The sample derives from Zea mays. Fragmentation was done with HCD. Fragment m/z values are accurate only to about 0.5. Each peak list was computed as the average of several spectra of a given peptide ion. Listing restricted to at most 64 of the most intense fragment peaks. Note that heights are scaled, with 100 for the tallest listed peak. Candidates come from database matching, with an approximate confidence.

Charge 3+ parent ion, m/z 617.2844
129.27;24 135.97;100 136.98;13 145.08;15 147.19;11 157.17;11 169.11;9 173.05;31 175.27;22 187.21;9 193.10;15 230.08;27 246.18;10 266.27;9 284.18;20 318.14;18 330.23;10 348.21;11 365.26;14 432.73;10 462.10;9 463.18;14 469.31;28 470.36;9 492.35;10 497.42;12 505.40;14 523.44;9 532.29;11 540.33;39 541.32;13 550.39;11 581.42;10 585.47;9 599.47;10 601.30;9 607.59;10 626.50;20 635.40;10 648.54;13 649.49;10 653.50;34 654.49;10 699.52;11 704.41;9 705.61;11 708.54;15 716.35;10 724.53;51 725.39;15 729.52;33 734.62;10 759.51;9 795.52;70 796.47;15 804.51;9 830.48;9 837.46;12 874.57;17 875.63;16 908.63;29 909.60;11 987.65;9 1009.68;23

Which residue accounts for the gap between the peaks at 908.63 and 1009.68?
The gap comes to 101.05. The residue that fits is threonine (T), residue mass 101.05.

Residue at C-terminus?
Residue: lysine (K).

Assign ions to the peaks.
immonium Y (135.97), y8 (795.52), y7 (724.53), y5 (540.33), y6 (653.50), y14^2+ (729.52), b2 (173.05), y9 (908.63), y4 (469.31), b3 (230.08), y10 (1009.68), y2 (284.18), y7 M+1 (725.39), y8 M+1 (796.47), a2 (145.08), a4 (365.26), y10^2+ (505.40), y5 M+1 (541.32), y9 M+1 (909.60), y1 (147.19), y6-H2O (635.40), b12^2+ (599.47), y6 M+1 (654.49), y4 M+1 (470.36), y2-H2O (266.27)

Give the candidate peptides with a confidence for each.
DGGYSDDMTLAAIAGQHK
Certainty: high
Alternative assignments: none in contention

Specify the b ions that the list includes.
b2, b3 and b12.

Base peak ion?
The signal at m/z 135.97 is annotated immonium Y: the immonium ion of tyrosine.

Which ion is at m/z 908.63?
The signal at m/z 908.63 corresponds to y9, namely the last 9 residues (LAAIAGQHK), charge 1+.